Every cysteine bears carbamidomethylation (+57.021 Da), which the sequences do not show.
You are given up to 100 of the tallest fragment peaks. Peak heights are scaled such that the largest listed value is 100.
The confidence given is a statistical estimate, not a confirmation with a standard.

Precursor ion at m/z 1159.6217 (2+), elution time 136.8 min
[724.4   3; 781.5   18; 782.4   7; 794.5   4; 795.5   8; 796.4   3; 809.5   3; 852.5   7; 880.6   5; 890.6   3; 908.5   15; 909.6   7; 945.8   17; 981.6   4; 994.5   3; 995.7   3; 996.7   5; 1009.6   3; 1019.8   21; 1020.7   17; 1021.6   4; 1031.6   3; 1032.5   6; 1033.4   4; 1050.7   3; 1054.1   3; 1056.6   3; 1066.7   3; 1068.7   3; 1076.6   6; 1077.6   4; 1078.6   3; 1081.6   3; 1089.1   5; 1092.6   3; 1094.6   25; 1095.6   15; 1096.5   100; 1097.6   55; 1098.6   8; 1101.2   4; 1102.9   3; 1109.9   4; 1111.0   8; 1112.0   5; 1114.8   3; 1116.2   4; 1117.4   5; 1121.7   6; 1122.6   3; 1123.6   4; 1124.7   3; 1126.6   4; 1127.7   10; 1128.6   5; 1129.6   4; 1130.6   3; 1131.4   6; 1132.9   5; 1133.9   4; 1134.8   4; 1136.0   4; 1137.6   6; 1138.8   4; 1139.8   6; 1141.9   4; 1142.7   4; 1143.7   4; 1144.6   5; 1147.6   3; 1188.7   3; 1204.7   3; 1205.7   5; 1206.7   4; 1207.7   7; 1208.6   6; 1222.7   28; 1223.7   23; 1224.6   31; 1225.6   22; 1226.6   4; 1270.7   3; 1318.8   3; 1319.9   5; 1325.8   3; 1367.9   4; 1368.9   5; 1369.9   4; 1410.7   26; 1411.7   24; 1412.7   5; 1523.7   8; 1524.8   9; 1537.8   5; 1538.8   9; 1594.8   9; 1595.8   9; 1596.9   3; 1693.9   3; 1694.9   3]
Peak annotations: 724.4 b7; 781.5 y7; 782.4 y7 isotope; 795.5 b8; 796.4 b8 isotope; 852.5 y8; 880.6 a9; 890.6 b9-H2O; 908.5 b9; 909.6 b9 isotope; 945.8 y17²⁺; 1076.6 b10-H2O; 1094.6 b10; 1095.6 b10 isotope; 1096.5 y10; 1097.6 y10 isotope; 1204.7 b11-H2O; 1205.7 b11-NH3; 1206.7 b11-NH3 isotope; 1222.7 b11; 1223.7 b11 isotope; 1224.6 y11; 1225.6 y11 isotope; 1410.7 y12; 1411.7 y12 isotope; 1523.7 y13; 1524.8 y13 isotope; 1537.8 b14; 1594.8 y14; 1595.8 y14 isotope; 1693.9 y15; 1694.9 y15 isotope
Hits:
  VN(+0.98)ITPVVALWQPM(+15.99)APNQGLPR (moderate, 80%)

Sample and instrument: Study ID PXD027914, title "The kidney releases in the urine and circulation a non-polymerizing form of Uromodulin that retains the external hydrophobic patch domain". Sample organism: Homo sapiens. Sample details: method: Orbitrap Fusion Lumos, trypsin digest, CID. Enzyme used for proteolysis: trypsin. Precursor fragmentation: CID. MS2 resolution: low (0.5 m/z tolerance).